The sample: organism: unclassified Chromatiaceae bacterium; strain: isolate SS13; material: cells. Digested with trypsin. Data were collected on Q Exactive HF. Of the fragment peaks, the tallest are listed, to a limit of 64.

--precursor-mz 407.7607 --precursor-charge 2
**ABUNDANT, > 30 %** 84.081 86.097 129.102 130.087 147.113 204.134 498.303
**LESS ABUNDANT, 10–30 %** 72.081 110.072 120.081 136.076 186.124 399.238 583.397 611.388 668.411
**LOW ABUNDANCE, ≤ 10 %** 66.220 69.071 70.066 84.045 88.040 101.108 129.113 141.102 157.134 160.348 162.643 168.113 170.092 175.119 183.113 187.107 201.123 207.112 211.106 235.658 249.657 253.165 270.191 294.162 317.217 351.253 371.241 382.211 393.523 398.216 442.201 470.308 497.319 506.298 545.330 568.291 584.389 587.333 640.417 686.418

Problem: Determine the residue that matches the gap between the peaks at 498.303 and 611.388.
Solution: Taking the difference yields 113.085, in agreement with leucine or isoleucine (L/I), residue mass 113.084.

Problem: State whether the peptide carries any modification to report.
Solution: No.

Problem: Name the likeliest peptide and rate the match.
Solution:
1. IREVIGK, 90%

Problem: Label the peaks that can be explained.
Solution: immonium L/I 86.097, y1-18 129.102, immonium K-17 84.081, y2 204.134, y1 147.113, y1-17 130.087, b4 498.303, b5 611.388, y2-18 186.124, a5 583.397, b3 399.238, immonium V 72.081, b6 668.411, y2-17 187.107, a4 470.308, b2-17 253.165, immonium K 101.108, y3 317.217, b2 270.191, immonium R 129.113, b3-17 382.211, immonium E-18 84.045, a6 640.417, y5 545.330, b4^2 249.657, a3 371.241

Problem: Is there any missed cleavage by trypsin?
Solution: Missed cleavage count: 1; located after R2.